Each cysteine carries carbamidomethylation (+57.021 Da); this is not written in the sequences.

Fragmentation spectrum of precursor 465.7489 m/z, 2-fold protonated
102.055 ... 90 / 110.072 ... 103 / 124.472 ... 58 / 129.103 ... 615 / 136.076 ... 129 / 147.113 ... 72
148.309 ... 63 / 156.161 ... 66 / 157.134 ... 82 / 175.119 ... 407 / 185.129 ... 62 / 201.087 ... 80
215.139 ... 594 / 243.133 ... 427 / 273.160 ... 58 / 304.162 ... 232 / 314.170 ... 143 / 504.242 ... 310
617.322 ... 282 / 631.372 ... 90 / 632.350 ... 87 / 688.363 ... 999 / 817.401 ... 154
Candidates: {"LEALAEER": 0.99}
Calculated monoisotopic mass: 929.4818 Da; Mass error: +1.5 ppm; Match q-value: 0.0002; Source protein: Spectrin beta chain, non-erythrocytic 2 (SPTBN2, O15020); Location: 732-739; Observed mass: 929.483 Da
Marked peaks:
102.055 ... 90 immonium E / 110.072 ... 103 none / 124.472 ... 58 none / 129.103 ... 615 none / 136.076 ... 129 none / 147.113 ... 72 none
148.309 ... 63 none / 156.161 ... 66 none / 157.134 ... 82 internal AL-28 / 175.119 ... 407 y1 / 185.129 ... 62 internal AL / 201.087 ... 80 internal EA
215.139 ... 594 a2 / 243.133 ... 427 b2 / 273.160 ... 58 none / 304.162 ... 232 y2 / 314.170 ... 143 b3 / 504.242 ... 310 y4
617.322 ... 282 y5 / 631.372 ... 90 none / 632.350 ... 87 none / 688.363 ... 999 y6 / 817.401 ... 154 y7

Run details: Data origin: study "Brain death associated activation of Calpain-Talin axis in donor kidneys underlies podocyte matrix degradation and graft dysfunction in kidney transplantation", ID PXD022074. Sample organism: Homo sapiens. Proteolytic enzyme: trypsin. Instrument of acquisition: Q Exactive HF.